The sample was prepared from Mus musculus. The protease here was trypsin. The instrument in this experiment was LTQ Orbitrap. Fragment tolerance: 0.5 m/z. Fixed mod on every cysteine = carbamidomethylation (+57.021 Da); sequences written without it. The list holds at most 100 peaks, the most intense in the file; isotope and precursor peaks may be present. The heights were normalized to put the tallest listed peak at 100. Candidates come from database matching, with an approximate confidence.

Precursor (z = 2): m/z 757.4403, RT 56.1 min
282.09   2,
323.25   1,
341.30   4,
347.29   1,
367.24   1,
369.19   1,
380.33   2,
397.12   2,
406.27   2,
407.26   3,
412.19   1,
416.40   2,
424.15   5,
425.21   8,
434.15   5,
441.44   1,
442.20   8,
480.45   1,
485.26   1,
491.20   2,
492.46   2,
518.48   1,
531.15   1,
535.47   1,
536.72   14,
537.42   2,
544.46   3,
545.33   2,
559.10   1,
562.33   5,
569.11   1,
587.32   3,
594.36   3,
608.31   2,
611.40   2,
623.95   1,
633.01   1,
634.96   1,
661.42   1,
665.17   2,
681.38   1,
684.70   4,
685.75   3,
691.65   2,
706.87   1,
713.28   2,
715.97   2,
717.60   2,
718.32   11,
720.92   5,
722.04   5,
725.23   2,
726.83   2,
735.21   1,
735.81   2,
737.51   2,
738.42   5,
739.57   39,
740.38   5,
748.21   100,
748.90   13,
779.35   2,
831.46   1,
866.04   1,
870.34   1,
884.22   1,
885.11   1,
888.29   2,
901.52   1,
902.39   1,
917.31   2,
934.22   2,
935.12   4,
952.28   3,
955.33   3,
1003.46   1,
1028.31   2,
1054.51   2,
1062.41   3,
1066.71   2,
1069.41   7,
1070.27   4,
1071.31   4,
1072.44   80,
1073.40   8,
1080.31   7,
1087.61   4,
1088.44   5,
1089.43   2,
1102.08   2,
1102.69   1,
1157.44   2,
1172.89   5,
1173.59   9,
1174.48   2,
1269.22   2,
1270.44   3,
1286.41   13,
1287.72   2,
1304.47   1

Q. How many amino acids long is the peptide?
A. Residue count: 15.

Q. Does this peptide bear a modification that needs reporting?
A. Affirmative: a heavy SILAC label on K15.

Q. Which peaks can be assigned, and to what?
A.
y4	434.15
y5 +Q	562.33
y7 +GV	718.32
y9 +GL	888.29
y11 +PS	1072.44
y11²⁺	536.72
y12 +T	1173.59
y12²⁺	587.32
y13 +L	1286.41
b3 +QVL	341.30
b4 +T	442.20
b10	952.28
b11 +Q	1080.31
y11-H2O	1054.51
b4-H2O	424.15
b4-NH3	425.21
b8-NH3	779.35
b11-H2O	1062.41
precursor-H2O²⁺	748.21
y11 M+1	1073.40
y12 M+1	1174.48

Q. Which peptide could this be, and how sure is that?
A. QVLTPSGLGVQPSPK(+6)
Confidence: 99%

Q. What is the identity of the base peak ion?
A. Ion: precursor-H2O²⁺. m/z: 748.21. Corresponds to the whole peptide after loss of water.